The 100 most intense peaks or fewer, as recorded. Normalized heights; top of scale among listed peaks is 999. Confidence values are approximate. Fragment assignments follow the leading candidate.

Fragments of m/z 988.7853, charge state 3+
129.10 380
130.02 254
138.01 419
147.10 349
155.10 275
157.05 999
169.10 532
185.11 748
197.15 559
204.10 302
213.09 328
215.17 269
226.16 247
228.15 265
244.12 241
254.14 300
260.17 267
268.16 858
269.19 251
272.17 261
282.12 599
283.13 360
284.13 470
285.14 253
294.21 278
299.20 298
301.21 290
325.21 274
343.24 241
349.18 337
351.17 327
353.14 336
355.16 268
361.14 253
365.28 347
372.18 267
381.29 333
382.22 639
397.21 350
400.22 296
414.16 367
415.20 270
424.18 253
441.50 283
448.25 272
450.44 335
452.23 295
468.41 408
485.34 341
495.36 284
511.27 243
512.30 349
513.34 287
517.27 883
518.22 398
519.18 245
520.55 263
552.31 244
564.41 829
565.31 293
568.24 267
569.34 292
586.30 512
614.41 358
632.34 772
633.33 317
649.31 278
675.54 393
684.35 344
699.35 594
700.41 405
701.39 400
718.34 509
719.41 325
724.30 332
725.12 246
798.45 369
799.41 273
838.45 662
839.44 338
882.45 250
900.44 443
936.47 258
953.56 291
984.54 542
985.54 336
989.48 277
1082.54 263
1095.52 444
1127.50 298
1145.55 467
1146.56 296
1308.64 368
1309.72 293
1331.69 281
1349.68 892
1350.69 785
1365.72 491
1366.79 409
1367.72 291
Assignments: 147.10 y1 | 260.17 y2 | 361.14 y3 | 448.25 y4 | 632.34 y6 | 799.41 y7 | 400.22 y7^2 | 936.47 y8 | 185.11 b2 | 282.12 b3 | 381.29 b4 | 452.23 b5 | 900.44 b9 | 1145.55 b12 | 129.10 y1-18 | 343.24 y3-18 | 953.56 y9-98 | 569.34 y11-98^2 | 1349.68 y13-98 | 882.45 b9-18 | 1127.50 b12-18 | 157.05 a2 | 254.14 a3 | 838.45 y8-98 or y24^3 | 633.33 y6 M+1
First choice: SPPVAM(ox)ETASTGMAAVPDALDHS(ph)PSSTLK - fair, 80% / SPPVAM(ox)ETASTGMAAVPDALDHSPS(ph)STLK - speculative, 15%
Localization is not certain.
Observed mass: 2963.334 Da

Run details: The sample analysed here came from Mus musculus. Instrument: Orbitrap Fusion Lumos. Fragment masses are of low resolution, good to about 0.5 m/z.